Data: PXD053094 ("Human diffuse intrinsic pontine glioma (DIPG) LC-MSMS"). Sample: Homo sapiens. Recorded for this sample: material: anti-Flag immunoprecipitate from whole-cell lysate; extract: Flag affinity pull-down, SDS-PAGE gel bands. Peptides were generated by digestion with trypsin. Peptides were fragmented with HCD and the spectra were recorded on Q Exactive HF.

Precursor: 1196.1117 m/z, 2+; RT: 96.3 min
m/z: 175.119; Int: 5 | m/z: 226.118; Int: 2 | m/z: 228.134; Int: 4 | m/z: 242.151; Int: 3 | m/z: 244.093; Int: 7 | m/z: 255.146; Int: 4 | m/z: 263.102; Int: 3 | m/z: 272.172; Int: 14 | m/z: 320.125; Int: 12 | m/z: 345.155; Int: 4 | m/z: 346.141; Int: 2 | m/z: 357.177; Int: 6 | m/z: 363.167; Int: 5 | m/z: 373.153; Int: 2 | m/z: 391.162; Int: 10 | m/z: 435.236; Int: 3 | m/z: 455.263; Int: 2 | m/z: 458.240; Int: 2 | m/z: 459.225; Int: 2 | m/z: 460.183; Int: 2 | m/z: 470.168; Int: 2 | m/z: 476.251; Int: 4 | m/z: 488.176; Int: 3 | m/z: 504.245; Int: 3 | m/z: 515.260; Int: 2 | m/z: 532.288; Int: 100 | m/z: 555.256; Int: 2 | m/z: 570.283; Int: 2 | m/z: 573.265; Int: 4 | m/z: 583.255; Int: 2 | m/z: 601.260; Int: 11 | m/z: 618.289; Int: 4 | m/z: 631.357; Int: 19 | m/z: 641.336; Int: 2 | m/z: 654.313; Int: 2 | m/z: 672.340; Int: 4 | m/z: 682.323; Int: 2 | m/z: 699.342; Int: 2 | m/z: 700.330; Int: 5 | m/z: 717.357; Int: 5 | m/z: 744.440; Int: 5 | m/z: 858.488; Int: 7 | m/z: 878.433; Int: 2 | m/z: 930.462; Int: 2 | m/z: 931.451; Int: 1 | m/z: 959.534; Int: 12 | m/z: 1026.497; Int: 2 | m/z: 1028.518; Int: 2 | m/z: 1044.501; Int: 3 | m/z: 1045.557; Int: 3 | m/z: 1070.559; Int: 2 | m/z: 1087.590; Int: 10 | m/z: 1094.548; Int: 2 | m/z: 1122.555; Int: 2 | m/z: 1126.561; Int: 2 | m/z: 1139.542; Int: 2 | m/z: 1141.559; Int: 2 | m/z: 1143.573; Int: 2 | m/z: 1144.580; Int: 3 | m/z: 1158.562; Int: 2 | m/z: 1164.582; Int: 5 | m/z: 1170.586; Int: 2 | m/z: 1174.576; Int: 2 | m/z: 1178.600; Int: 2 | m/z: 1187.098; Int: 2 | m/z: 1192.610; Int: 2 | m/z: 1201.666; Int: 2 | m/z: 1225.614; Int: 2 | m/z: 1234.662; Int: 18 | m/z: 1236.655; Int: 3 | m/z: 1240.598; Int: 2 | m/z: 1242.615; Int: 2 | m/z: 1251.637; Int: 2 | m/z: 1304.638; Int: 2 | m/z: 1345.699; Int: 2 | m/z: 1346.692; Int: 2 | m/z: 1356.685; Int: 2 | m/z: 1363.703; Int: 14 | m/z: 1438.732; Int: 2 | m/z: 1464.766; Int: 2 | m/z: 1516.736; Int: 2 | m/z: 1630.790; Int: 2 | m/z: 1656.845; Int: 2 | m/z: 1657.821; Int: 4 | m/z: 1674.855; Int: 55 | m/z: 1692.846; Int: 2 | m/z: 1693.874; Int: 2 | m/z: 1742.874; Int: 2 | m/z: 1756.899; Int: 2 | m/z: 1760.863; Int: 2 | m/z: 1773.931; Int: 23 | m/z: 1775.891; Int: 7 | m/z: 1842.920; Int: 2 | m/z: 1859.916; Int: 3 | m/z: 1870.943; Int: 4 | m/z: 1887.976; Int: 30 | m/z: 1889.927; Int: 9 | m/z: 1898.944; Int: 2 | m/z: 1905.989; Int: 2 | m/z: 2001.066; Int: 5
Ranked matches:
1. FDGALNVD(-h2o)LTEFQTNLVPYPR [fair, 80%]
2. FDGALNVDLT(-h2o)EFQTNLVPYPR [speculative, 10%]
Too few site-determining ions to place the modification firmly.
Observed mass: 2390.209 Da
Fragment ions for the first candidate: 175.12 [y(1)] | 272.17 [y(2)] | 435.24 [y(3)] | 532.29 [y(4)] | 631.36 [y(5)] | 744.44 [y(6)] | 858.49 [y(7)] | 959.53 [y(8)] | 1087.59 [y(9)] | 1234.66 [y(10)] | 1363.70 [y(11)] | 1464.77 [y(12)] | 1674.86 [y(14)] | 1773.93 [y(15)] | 1887.98 [y(16)] | 2001.07 [y(17)] | 263.10 [b(2)] | 320.13 [b(3)] | 391.16 [b(4)] | 504.25 [b(5)] | 618.29 [b(6)] | 717.36 [b(7)] | 1028.52 [b(10)] | 1760.86 [b(16)] | 1859.92 [b(17)] | 255.15 [y(2)-NH3] | 515.26 [y(4)-NH3] | 1070.56 [y(9)-NH3] | 1345.70 [y(11)-H2O] | 1346.69 [y(11)-NH3] | 1656.85 [y(14)-H2O] | 1657.82 [y(14)-NH3] | 1756.90 [y(15)-NH3] | 1870.94 [y(16)-NH3] | 373.15 [b(4)-H2O] | 601.26 [b(6)-NH3] | 699.34 [b(7)-H2O] | 700.33 [b(7)-NH3] | 1139.54 [b(11)-H2O] | 363.17 [a(4)] | 476.25 [a(5)] | 1187.10 [parent-H2O++] | 228.13 [internal LN] | 242.15 [internal GAL] | 244.09 [internal DGA] | 357.18 [internal DGAL]